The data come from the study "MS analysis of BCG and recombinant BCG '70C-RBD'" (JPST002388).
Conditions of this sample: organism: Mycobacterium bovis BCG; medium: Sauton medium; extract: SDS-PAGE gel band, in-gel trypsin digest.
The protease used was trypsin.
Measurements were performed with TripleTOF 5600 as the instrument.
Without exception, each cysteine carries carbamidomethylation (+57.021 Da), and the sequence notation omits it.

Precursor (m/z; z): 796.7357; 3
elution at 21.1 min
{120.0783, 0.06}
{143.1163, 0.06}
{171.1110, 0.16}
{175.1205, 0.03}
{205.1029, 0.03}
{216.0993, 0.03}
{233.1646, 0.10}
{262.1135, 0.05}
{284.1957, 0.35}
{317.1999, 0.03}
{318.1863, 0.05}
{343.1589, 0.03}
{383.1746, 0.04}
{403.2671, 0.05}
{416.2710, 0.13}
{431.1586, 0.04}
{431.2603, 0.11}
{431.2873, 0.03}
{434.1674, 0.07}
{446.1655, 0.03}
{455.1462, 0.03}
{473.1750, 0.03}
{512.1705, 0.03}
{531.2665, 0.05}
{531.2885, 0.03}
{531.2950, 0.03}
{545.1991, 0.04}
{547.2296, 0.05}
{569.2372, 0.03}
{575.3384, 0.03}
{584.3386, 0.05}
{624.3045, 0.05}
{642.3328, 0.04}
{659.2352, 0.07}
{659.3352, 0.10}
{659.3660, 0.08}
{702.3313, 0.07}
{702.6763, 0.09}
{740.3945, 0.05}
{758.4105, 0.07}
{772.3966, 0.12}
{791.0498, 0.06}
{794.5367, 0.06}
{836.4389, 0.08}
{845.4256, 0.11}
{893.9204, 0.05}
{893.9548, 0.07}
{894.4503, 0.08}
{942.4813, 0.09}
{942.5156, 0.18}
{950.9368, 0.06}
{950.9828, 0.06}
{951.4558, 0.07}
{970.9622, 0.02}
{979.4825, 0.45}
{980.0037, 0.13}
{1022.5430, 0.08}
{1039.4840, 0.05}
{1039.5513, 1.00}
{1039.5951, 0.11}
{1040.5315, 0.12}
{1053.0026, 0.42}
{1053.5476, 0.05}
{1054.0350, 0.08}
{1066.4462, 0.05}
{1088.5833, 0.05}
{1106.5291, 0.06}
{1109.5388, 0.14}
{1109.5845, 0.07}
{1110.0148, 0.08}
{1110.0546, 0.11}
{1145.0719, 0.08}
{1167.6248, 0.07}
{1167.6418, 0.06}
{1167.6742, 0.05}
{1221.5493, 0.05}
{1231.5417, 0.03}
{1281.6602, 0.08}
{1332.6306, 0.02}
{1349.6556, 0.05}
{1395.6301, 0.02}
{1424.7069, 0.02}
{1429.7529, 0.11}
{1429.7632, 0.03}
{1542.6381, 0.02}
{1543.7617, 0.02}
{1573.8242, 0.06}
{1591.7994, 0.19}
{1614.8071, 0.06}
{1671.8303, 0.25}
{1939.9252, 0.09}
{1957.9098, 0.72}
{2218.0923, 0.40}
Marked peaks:
ion	m/z
y1 +R	175.1205
y5	531.2885
y6 +Q	659.3352
y7 +V	758.4105
y9 +PS	942.5156
y10 +P	1039.5513
y11 +K	1167.6418
y11^2	584.3386
y13 +FD	1429.7529
y14^2 +N	772.3966
y15 +A	1614.8071
y16 +G	1671.8303
y16^2	836.4389
y17^2 +D	893.9548
y19 +GN	1957.9098
y19^2	979.4825
y20^2 +F	1053.0026
y21 +L	2218.0923
y21^2	1109.5388
y22^2 +A	1145.0719
b2 +VA	171.1110
b3 +L	284.1957
b4 +F	431.2603
b9	845.4256
b11 +NF	1106.5291
b12 +D	1221.5493
b13 +K	1349.6556
b15 +PP	1543.7617
y6-NH3	642.3328
y7-H2O	740.3945
y10-NH3	1022.5430
y19-H2O	1939.9252
y19-NH3^2	970.9622
b13-NH3	1332.6306
a2	143.1163
a4	403.2671
precursor-NH3^3	791.0498
internal-VQD	343.1589
internal-FGND	434.1674
Imm-F	120.0783
y17^2 M+1	894.4503
Proposed peptides:
#1 VALFGNDGANFDKPPSVQDVAAR | confident
Mods: none
Share of listed intensity explained: 66%
Cleavages seen: 18 of 22
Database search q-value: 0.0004
Residues whose order the peaks leave open: G5-N6, D19-A22